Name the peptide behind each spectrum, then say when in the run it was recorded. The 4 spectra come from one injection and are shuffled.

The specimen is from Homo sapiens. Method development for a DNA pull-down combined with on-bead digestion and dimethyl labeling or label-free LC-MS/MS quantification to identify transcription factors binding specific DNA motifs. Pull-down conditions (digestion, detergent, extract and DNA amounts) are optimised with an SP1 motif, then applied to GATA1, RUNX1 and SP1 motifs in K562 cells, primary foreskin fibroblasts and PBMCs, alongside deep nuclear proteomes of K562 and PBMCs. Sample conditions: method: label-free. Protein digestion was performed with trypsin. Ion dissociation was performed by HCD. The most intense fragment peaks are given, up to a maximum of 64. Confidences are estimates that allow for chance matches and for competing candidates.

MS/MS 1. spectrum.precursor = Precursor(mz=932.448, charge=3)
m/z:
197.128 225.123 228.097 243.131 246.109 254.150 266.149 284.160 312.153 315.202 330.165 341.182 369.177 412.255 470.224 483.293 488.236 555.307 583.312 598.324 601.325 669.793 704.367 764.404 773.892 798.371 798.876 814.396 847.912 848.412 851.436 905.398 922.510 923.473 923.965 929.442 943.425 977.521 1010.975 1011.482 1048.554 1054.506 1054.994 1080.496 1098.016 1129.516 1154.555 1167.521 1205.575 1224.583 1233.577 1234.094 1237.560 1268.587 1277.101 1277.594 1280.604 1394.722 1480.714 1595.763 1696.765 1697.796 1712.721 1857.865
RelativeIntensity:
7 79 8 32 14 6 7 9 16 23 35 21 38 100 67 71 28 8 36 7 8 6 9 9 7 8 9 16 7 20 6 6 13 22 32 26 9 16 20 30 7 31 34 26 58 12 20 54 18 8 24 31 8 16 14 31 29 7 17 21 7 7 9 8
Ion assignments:
- 225.123: b2-H2O
- 228.097: internal SGT-H2O
- 243.131: b2
- 246.109: internal SGT
- 266.149: internal APP
- 312.153: b3-H2O
- 315.202: y3
- 330.165: b3
- 369.177: b4-H2O
- 412.255: y4
- 470.224: b5-H2O
- 483.293: y5
- 488.236: b5
- 583.312: b6-H2O
- 598.324: y6
- 601.325: b6
- 798.371: y15++
- 798.876: y15++ M+1
- 814.396: y8
- 847.912: y16++
- 929.442: y17++
- 943.425: y9
- 1010.975: y18++
- 1011.482: y18++ M+1
- 1054.506: y19++
- 1080.496: y10
- 1098.016: y20++
- 1154.555: y21++
- 1167.521: y11
- 1224.583: y23-H2O++
- 1233.577: y23++
- 1268.587: y24-NH3++
- 1277.101: y24++
- 1277.594: y24++ M+1
- 1280.604: y12
- 1480.714: y14
- 1595.763: y15
- 1697.796: b16-H2O
- 1857.865: y17
Top candidate: [Acetyl]-SISGTLSSYYVDSIISHESEDAPPAK
Reliability: very strong, 99%
Eluted at 108.0 min

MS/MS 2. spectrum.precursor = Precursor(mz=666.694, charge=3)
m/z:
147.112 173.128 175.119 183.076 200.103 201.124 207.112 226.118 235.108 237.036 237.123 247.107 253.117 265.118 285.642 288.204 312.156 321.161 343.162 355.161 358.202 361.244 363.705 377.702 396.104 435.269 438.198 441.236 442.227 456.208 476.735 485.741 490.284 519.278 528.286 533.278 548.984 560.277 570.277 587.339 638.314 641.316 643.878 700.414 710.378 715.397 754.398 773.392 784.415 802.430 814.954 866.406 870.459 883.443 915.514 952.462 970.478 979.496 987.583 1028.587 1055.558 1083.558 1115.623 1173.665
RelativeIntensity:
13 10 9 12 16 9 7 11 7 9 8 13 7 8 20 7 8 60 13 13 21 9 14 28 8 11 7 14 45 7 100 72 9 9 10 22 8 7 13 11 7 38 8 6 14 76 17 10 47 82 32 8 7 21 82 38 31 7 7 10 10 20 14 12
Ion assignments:
- 147.112: y1
- 173.128: internal SI-CO
- 201.124: internal SI
- 226.118: internal PQ
- 285.642: b4++
- 312.156: b5-H2O++
- 321.161: b5++
- 355.161: internal PQE
- 358.202: y6++
- 361.244: y3
- 377.702: b6++
- 441.236: b3
- 442.227: b7++
- 456.208: internal PQET
- 476.735: b8-H2O++
- 485.741: b8++
- 490.284: y4
- 533.278: b9-H2O++
- 570.277: b4
- 641.316: b5
- 715.397: y6
- 754.398: b6
- 784.415: y7-H2O
- 802.430: y7
- 883.443: b7
- 915.514: y8
- 952.462: b8-H2O
- 970.478: b8
- 1055.558: a9
- 1083.558: b9
- 1115.623: y10
Top candidate: RFHEALESILSPQETLK
Reliability: very strong, 99%
Eluted at 69.4 min

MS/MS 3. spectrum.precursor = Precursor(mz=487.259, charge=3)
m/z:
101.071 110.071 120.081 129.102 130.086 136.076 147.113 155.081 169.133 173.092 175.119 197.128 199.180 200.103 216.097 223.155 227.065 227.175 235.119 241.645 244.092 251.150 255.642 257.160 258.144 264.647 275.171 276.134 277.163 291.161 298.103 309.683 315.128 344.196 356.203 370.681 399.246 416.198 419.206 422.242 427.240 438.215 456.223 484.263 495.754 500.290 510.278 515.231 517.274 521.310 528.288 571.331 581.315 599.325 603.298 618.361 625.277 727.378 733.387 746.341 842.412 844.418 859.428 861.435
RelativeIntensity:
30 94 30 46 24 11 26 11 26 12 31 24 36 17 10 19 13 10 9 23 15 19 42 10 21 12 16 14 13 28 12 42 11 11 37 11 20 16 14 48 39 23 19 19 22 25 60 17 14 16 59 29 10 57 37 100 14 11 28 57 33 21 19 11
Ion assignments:
- 101.071: imm(Q)
- 120.081: imm(F)
- 129.102: y1-H2O
- 130.086: y1-NH3
- 147.113: y1
- 155.081: internal AT-H2O
- 169.133: internal PV-CO
- 173.092: internal AT
- 197.128: internal PV
- 200.103: internal AQ
- 216.097: internal QD-CO
- 244.092: internal QD
- 255.642: b5-H2O++
- 257.160: y2-H2O
- 258.144: y2-NH3
- 264.647: b5++
- 275.171: y2
- 276.134: internal FQ
- 291.161: b6-H2O++
- 309.683: y5++
- 315.128: internal AQD
- 344.196: internal PVF
- 356.203: b3
- 399.246: a4
- 422.242: y3
- 427.240: b4
- 500.290: a5
- 510.278: b5-H2O
- 517.274: y9++
- 521.310: y4
- 528.288: b5
- 571.331: a6
- 581.315: b6-H2O
- 599.325: b6
- 618.361: y5
- 727.378: b7
- 733.387: y6
- 842.412: b8
- 844.418: y7-NH3
- 861.435: y7
Top candidate: RAQATAQDPVFQK
Reliability: very strong, 99%
Eluted at 21.9 min

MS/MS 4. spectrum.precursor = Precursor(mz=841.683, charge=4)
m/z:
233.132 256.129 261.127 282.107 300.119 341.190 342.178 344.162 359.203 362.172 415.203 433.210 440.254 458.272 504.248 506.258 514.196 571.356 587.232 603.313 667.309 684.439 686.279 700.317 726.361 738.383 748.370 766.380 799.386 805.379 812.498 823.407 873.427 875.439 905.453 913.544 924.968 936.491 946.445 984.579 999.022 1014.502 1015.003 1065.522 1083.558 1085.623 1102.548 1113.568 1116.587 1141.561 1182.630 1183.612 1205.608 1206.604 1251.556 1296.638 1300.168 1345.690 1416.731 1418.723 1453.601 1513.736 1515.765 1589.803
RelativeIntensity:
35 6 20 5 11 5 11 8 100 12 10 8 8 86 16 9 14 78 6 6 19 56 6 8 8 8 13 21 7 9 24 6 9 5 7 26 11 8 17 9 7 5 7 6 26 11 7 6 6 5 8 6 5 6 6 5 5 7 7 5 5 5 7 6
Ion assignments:
- 233.132: a2
- 261.127: b2
- 282.107: internal PDS-H2O
- 300.119: internal PDS
- 341.190: y3-H2O
- 342.178: y3-NH3
- 344.162: b3-H2O
- 359.203: y3
- 362.172: b3
- 415.203: b4-H2O
- 433.210: b4
- 458.272: y4
- 504.248: b5
- 571.356: y5
- 603.313: b6-CH4SO
- 667.309: b6
- 684.439: y6
- 738.383: a7
- 748.370: b7-H2O
- 766.380: b7
- 812.498: y7
- 823.407: y15-NH3++
- 913.544: y8
- 924.968: b16++
- 936.491: y17-H2O++
- 984.579: y9
- 1065.522: b19-H2O++
- 1085.623: y10
- 1418.723: y13
- 1515.765: y14
Top candidate: M[Oxidation]ITAAYVPLPTYHNLFPDSMTATQLLVPSR
Reliability: very strong, 99%
Eluted at 109.6 min